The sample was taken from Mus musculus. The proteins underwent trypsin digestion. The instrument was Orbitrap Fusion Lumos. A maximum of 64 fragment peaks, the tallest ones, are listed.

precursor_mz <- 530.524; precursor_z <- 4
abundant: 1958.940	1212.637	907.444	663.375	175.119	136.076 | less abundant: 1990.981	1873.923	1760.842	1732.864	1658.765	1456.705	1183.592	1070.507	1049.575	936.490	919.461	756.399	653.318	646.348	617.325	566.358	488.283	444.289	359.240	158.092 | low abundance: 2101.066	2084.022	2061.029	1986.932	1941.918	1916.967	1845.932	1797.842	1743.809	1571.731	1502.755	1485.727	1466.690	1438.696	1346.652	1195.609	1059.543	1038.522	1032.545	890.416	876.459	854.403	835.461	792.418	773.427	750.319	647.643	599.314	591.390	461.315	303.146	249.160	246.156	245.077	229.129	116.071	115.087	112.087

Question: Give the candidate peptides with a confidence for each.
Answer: (tmtpro)-RSDEDYLYREELAR 0.99

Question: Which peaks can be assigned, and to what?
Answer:
  112.087 Imm-R-17
  136.076 Imm-Y
  158.092 y1-17
  175.119 y1
  229.129 y2-17
  245.077 int(DE)
  246.156 y2
  359.240 y3
  461.315 b1
  488.283 y4
  599.314 y5-18
  617.325 y5
  646.348 b3-17
  663.375 b3
  756.399 y6-17
  773.427 y6
  792.418 b4
  890.416 b5-17
  907.444 b5
  919.461 y7-17
  936.490 y7
  1032.545 y8-17
  1049.575 y8
  1070.507 b6
  1183.592 b7
  1195.609 y9-17
  1212.637 y9
  1346.652 b8
  1438.696 y11-18
  1456.705 y11
  1485.727 b9-17
  1502.755 b9
  1571.731 y12
  1658.765 y13
  1743.809 b11-17
  1760.842 b11
  1845.932 a12
  1873.923 b12